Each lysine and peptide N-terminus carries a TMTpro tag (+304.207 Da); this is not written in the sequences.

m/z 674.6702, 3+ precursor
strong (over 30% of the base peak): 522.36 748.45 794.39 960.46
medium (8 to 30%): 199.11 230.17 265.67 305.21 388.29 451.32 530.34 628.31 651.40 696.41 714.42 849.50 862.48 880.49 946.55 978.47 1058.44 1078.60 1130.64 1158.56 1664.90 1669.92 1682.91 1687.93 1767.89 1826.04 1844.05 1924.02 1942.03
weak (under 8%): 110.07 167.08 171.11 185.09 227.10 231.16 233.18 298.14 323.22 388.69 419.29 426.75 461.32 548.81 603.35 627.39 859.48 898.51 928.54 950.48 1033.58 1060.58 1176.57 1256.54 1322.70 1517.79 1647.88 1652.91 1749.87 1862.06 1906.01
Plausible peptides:
* RS(ph)PS(ph)PSPTPEAK (confidence 98%)
PTMs: phosphorylation on S2 and phosphorylation on S4
Formula: C69[13C]14H140N18[15N]4O31P2
Mass error: +0.3 ppm
Share of listed intensity explained: 55%
Cleavages seen: 10 of 11
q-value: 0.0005
Protein match: SWI/SNF complex subunit SMARCC2 (SMARCC2, Q8TAQ2)
Precursor neutral mass: 2020.989 Da
Marked peaks: 167.08 = internal-PS-18 | 171.11 = internal-PT-28 | 185.09 = internal-PS | 199.11 = internal-PT | 227.10 = internal-PE | 231.16 = b1^2+ | 265.67 = b2-98^2+ | 298.14 = internal-PEA | 305.21 = tag ion | 451.32 = y1 | 461.32 = b1 | 522.36 = y2 | 530.34 = b2-98 | 627.39 = b3-98 | 628.31 = b2 | 651.40 = y3 | 748.45 = y4 | 794.39 = b4-98 | 849.50 = y5 | 928.54 = y6-18 | 946.55 = y6 | 978.47 = b6-98 | 1033.58 = y7 | 1058.44 = b6-18 | 1130.64 = y8 | 1176.57 = b8-98 | 1256.54 = b8-18

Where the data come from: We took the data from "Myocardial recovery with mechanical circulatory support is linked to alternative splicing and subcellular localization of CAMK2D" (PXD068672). Material from Homo sapiens was analysed. The study looks for molecular signatures of myocardial recovery after left ventricular assist device (LVAD) support in heart failure. Paired pre- and post-LVAD left ventricular samples from responders and non-responders, plus non-failing control hearts, were profiled by TMTpro quantitative proteomics and phosphoproteomics. Recorded for this sample: material: left ventricular myocardium. Digestion protease: trypsin. Instrument of acquisition: Q Exactive HF-X. The peak lists were processed by MaxQuant, which moves fragments of known charge to their 1+ m/z.